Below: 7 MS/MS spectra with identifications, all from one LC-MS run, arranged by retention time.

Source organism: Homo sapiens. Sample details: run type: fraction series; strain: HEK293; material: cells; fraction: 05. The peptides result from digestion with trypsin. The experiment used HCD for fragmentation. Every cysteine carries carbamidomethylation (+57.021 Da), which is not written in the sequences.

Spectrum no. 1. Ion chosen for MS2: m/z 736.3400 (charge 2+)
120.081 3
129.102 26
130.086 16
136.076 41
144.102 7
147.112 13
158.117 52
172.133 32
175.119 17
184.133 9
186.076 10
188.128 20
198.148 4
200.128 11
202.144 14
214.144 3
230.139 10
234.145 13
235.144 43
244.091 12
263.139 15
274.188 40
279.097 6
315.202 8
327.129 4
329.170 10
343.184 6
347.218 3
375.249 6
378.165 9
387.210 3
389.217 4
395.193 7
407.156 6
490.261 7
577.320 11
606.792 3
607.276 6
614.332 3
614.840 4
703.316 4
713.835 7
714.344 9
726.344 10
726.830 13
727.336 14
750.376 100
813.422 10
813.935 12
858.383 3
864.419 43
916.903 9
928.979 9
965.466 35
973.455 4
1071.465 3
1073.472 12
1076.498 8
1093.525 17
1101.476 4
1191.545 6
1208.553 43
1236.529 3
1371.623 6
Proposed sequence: VYDQTNPYTDVR picked at isotope +1
Estimated probability: 0.90
Matched intensity: 52%; Protein match: Ubiquitin carboxyl-terminal hydrolase 24 (USP24, Q9UPU5)
Marked peaks:
- y1, 175.119
- y2, 274.188
- y3, 389.217
- y4, 490.261
- y6, 750.376
- y7, 864.419
- y8, 965.466
- y9, 1093.525
- y10, 1208.553
- y11, 1371.623
- b2, 263.139
- b3, 378.165
- b5, 607.276
- y9-NH3, 1076.498
- a2, 235.144
- p-NH3(2+), 727.336
- internal-DQ, 244.091
- internal-YD, 279.097
- internal-YDQ, 407.156
- Y immonium, 136.076

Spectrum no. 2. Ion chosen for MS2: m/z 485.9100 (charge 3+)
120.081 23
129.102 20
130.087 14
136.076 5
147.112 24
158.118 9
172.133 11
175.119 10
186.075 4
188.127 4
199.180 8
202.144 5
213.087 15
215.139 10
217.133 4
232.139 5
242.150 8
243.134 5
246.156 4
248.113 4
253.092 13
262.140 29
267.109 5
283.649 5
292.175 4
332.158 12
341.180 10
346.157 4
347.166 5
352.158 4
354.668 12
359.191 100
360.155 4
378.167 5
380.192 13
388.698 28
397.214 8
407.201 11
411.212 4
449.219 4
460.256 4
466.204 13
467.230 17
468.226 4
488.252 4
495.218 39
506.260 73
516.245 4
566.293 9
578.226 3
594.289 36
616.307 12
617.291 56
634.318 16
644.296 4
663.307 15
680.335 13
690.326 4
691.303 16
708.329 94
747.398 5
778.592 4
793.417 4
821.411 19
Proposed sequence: LEHDVNIQFPDK picked at isotope +1
Estimated probability: 0.90
Matched intensity: 78%; Protein match: Vigilin (HDLBP, Q00341)
Marked peaks:
- y1, 147.112
- y2, 262.140
- y3, 359.191
- y4, 506.260
- y5, 634.318
- y6, 747.398
- b2, 243.134
- b3, 380.192
- b4, 495.218
- b4(2+), 248.113
- b5, 594.289
- b6, 708.329
- b6(2+), 354.668
- b7, 821.411
- b7(2+), 411.212
- y1-H2O, 129.102
- y1-NH3, 130.087
- y3-H2O, 341.180
- y4-H2O, 488.252
- y5-H2O, 616.307
- y5-NH3, 617.291
- b6-H2O, 690.326
- b6-NH3, 691.303
- b6-NH3(2+), 346.157
- a2, 215.139
- a5, 566.293
- a6, 680.335
- a7, 793.417
- internal-PD, 213.087
- internal-IQ, 242.150
- internal-HD, 253.092
- internal-EH, 267.109
- internal-HDV, 352.158
- internal-FPD, 360.155
- internal-HDVN, 466.204
- F immonium, 120.081

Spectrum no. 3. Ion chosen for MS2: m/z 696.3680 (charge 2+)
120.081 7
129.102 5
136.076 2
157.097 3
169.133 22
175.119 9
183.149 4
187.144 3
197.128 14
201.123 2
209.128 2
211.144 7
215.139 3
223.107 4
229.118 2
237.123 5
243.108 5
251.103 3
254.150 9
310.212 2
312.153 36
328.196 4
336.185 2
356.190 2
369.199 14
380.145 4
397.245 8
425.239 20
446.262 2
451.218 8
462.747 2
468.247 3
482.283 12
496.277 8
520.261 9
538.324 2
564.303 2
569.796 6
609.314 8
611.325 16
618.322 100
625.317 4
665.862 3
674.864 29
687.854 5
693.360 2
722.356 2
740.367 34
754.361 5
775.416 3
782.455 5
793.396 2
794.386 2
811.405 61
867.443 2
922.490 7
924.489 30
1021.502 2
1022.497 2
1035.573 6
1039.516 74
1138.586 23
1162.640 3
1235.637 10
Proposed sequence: [Carbamyl]-LPVDLAEELGHR
Estimated probability: 0.99
Matched intensity: 79%; Protein match: Cyclin-dependent kinase inhibitor 2A (CDKN2A, P42771)
Marked peaks:
- y1, 175.119
- y3, 369.199
- y4, 482.283
- y5, 611.325
- y6, 740.367
- y7, 811.405
- y8, 924.489
- y8(2+), 462.747
- y9, 1039.516
- y9(2+), 520.261
- y10, 1138.586
- y10(2+), 569.796
- y11, 1235.637
- y11(2+), 618.322
- b1, 157.097
- b2, 254.150
- b4, 468.247
- b11(2+), 609.314
- y6-H2O, 722.356
- y7-H2O, 793.396
- y9-H2O, 1021.502
- y9-NH3, 1022.497
- a1, 129.102
- p-NH3(2+), 687.854
- internal-PV-CO, 169.133
- internal-PV, 197.128
- internal-DL-CO, 201.123
- internal-DL, 229.118
- internal-PVD, 312.153
- internal-PVDL, 425.239
- internal-PVDLA, 496.277
- internal-PVDLAE, 625.317

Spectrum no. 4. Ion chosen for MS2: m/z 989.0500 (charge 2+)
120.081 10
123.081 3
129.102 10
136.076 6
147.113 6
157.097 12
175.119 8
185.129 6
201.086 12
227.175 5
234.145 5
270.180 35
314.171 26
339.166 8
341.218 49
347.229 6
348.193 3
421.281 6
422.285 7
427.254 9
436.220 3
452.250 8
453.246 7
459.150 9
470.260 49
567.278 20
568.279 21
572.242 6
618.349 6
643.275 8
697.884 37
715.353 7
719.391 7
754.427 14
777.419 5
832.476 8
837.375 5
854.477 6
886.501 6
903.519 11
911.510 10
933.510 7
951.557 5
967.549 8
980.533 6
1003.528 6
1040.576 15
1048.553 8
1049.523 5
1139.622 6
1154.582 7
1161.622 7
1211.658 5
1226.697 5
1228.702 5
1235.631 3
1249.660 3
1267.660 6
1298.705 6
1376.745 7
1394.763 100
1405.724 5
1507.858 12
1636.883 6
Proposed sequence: [Carbamyl]-LLAELPASVHALTGVDLSK
Estimated probability: 0.99
Matched intensity: 66%; Protein match: Flotillin-2 (FLOT2, Q14254)
Marked peaks:
- y1, 147.113
- y2, 234.145
- y3, 347.229
- y6, 618.349
- y7, 719.391
- y8, 832.476
- y9, 903.519
- y10, 1040.576
- y11, 1139.622
- y14, 1394.763
- y14(2+), 697.884
- y15, 1507.858
- y15(2+), 754.427
- y16, 1636.883
- y17(2+), 854.477
- b1, 157.097
- b2, 270.180
- b3, 341.218
- b4, 470.260
- y9-NH3, 886.501
- y14-H2O, 1376.745
- b4-H2O, 452.250
- a1, 129.102
- p-NH3(2+), 980.533
- internal-LA, 185.129
- internal-AE, 201.086
- internal-LAE, 314.171
- internal-LAEL, 427.254

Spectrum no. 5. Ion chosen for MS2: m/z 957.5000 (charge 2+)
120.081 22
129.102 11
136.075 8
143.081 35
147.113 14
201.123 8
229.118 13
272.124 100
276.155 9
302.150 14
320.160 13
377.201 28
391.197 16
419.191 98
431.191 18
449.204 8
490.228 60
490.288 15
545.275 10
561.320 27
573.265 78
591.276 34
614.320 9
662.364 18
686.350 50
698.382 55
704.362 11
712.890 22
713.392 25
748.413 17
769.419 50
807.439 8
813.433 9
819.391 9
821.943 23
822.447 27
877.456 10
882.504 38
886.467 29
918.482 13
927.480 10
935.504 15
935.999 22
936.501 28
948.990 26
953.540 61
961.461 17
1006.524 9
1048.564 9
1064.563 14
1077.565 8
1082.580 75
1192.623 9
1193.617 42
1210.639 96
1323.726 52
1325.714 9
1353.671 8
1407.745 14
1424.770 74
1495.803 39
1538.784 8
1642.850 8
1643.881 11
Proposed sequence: [Carbamyl]-VEFATLQEALAHALTEK
Estimated probability: 0.99
Matched intensity: 86%; Protein match: Nuclear mitotic apparatus protein 1 (NUMA1, Q14980)
Marked peaks:
- y1, 147.113
- y2, 276.155
- y3, 377.201
- y4, 490.288
- y5, 561.320
- y6, 698.382
- y7, 769.419
- y8, 882.504
- y9, 953.540
- y10, 1082.580
- y11, 1210.639
- y12, 1323.726
- y12(2+), 662.364
- y13, 1424.770
- y13(2+), 712.890
- y14, 1495.803
- y14(2+), 748.413
- y15(2+), 821.943
- y16(2+), 886.467
- b1, 143.081
- b2, 272.124
- b3, 419.191
- b4, 490.228
- b5, 591.276
- b6, 704.362
- b8, 961.461
- b12, 1353.671
- y1-H2O, 129.102
- y10-H2O, 1064.563
- y11-H2O, 1192.623
- y11-NH3, 1193.617
- y13-NH3, 1407.745
- y15-NH3(2+), 813.433
- y16-H2O(2+), 877.456
- b5-H2O, 573.265
- b6-H2O, 686.350
- a3, 391.197
- p-NH3(2+), 948.990
- internal-FAT-H2O, 302.150
- internal-FAT, 320.160
- internal-EFAT, 449.204
- F immonium, 120.081
- y13(2+) 13C, 713.392
- y15(2+) 13C, 822.447

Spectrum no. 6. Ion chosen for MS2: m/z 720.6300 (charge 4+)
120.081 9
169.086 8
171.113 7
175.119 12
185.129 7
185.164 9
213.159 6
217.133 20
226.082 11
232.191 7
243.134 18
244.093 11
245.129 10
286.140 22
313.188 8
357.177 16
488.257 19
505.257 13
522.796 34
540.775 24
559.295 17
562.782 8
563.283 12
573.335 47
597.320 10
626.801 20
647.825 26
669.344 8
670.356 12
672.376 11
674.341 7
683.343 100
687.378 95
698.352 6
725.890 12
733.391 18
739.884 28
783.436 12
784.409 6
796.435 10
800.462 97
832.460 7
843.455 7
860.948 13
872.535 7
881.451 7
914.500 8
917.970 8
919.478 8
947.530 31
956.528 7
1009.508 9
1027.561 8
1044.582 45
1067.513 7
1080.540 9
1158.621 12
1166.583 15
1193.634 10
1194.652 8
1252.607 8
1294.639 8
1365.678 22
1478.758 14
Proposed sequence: LGDPAEYAHLVQAIIENPFLNGEVIR picked at isotope +1
Estimated probability: 0.85
Matched intensity: 73%; Protein match: 3-hydroxyacyl-CoA dehydrogenase type-2 (HSD17B10, Q99714)
Marked peaks:
- y1, 175.119
- y5, 573.335
- y6, 687.378
- y7, 800.462
- y8, 947.530
- y9, 1044.582
- y9(2+), 522.796
- y10, 1158.621
- b2, 171.113
- b3, 286.140
- b10, 1067.513
- b11, 1166.583
- b12, 1294.639
- b12(2+), 647.825
- b13, 1365.678
- b13(2+), 683.343
- b14, 1478.758
- b14(2+), 739.884
- b16(2+), 860.948
- b17(2+), 917.970
- y6-NH3, 670.356
- y7-NH3, 783.436
- y9-NH3, 1027.561
- b13-H2O(2+), 674.341
- internal-AI, 185.129
- internal-LV-CO, 185.164
- internal-LV, 213.159
- internal-PF-CO, 217.133
- internal-EN-H2O, 226.082
- internal-IE, 243.134
- internal-EN, 244.093
- internal-PF, 245.129
- internal-QAI, 313.188
- internal-IEN, 357.177
- F immonium, 120.081

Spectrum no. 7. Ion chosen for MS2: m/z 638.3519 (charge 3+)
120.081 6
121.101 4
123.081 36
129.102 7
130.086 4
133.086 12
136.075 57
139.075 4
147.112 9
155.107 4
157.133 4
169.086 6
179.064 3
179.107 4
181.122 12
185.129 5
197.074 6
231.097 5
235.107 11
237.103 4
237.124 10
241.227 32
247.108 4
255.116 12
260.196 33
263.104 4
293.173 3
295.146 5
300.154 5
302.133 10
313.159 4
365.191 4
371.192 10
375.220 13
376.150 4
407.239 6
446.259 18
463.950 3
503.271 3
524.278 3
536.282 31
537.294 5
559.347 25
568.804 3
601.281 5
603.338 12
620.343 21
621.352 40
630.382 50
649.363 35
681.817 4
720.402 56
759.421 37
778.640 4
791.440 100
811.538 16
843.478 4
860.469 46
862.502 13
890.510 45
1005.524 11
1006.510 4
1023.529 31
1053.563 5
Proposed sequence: [Carbamyl]-LIHELAAVYTEAIADIK
Estimated probability: 0.99
Matched intensity: 67%; Protein match: Symplekin (SYMPK, Q92797)
Marked peaks:
- y1, 147.112
- y2, 260.196
- y3, 375.220
- y4, 446.259
- y5, 559.347
- y6, 630.382
- y7, 759.421
- y8, 860.469
- y9, 1023.529
- b3, 407.239
- b4, 536.282
- b5, 649.363
- b6, 720.402
- b7, 791.440
- b8, 890.510
- b9, 1053.563
- y1-NH3, 130.086
- y9-H2O, 1005.524
- y9-NH3, 1006.510
- y9-H2O(2+), 503.271
- b10-H2O(2+), 568.804
- a1, 129.102
- internal-LA-CO, 157.133
- internal-LA, 185.129
- internal-TE, 231.097
- internal-IAD, 300.154
- internal-TEA, 302.133
- internal-AIAD, 371.192
- Y immonium, 136.075